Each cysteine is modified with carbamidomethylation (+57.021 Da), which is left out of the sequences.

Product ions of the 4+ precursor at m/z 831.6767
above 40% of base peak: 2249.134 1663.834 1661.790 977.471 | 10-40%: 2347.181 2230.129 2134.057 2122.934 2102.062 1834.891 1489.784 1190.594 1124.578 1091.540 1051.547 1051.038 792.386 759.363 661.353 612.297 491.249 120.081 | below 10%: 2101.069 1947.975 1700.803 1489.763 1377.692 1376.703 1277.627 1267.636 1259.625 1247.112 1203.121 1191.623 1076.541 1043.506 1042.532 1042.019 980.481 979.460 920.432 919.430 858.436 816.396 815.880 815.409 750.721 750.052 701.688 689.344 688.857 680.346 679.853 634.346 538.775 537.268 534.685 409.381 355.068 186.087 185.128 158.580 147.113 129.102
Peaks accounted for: 120.081 is F immonium; 129.102 is y1-H2O; 147.113 is y1; 186.087 is GQ internal; 491.249 is y4; 537.268 is b9-H2O^2; 538.775 is y10^2; 612.297 is y11^2; 661.353 is y6; 679.853 is b12-H2O^2; 680.346 is b12-NH3^2; 688.857 is b12^2; 750.052 is b19^3; 759.363 is PKEEQF internal; 792.386 is y7; 977.471 is y9; 1042.019 is b18-H2O^2; 1042.532 is b18-NH3^2; 1051.038 is b18^2; 1051.547 is b18^2 M+1; 1076.541 is y10; 1091.540 is b9; 1124.578 is b19^2; 1190.594 is b10; 1259.625 is b11-H2O; 1277.627 is b11; 1376.703 is b12; 1489.784 is b13; 1834.891 is y16; 1947.975 is y17; 2101.069 is b18; 2102.062 is b18 M+1; 2134.057 is y19; 2230.129 is b19-H2O; 2347.181 is b20
Sequence: EKEPHLVEEVSVLPKEEQFVGQMGLTENK
Estimated confidence: 90%
Modified residues: none
Theoretical neutral mass: 3322.6755 Da
Precursor mass error: +0.7 ppm
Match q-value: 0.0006
Protein match: PDZ domain-containing protein 8 (PDZD8, Q8NEN9)
Protein positions: 812-840
Taxon: Homo sapiens
Stretches of unproven order: E1-E9, P14-Q18, G21-Q22, G24-L25, T26-N28

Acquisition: The biological material was derived from Homo sapiens. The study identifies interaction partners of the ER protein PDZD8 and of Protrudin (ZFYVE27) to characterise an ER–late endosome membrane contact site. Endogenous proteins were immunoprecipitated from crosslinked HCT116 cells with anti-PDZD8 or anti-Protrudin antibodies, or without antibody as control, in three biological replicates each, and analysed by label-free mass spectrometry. The sample: strain: HCT116; material: cells; treatment: DSP crosslinking; extract: immunoprecipitation, on-bead tryptic digest. Enzymatic digestion was performed using trypsin. What were the spectra measured on? Q Exactive Plus. Charge deconvolution was applied to those fragments whose charge was readable.